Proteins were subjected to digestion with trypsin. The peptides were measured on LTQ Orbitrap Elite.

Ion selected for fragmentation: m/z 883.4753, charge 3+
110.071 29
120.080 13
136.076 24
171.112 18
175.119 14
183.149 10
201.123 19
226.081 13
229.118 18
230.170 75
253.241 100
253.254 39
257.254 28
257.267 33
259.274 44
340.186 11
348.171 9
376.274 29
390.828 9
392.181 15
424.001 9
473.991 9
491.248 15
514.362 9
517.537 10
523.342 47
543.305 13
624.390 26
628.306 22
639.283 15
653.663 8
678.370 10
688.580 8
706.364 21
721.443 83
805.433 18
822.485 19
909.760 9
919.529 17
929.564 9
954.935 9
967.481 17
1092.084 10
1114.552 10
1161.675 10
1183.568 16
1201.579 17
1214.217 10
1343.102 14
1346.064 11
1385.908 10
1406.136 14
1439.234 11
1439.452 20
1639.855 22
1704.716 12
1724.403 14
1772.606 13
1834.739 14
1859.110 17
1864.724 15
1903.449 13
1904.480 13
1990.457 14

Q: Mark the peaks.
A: 376.274 -> y1 +K(tmt) | 523.342 -> y2 +F | 624.390 -> y3 +T | 721.443 -> y4 +P | 822.485 -> y5 +T | 229.118 -> b2 +DI | 392.181 -> b3 +Y | 491.248 -> b4 +V | 628.306 -> b5 +H | 967.481 -> b8 +PEL | 1114.552 -> b9 +F | 1201.579 -> b10 +S | 1183.568 -> b10-H2O | 201.123 -> a2 | 340.186 -> int(PEL) | 110.071 -> H immonium | 120.080 -> F immonium | 136.076 -> Y immonium | 230.170 -> tag ion

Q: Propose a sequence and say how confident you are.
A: DIYVHPELFSVENGLLTPTFK(tmt) [99%]

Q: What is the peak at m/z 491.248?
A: The peak at m/z 491.248 is assigned to b4, which represents the first 4 residues (DIYV), charge 1+.

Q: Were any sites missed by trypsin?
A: Missed cleavages: none.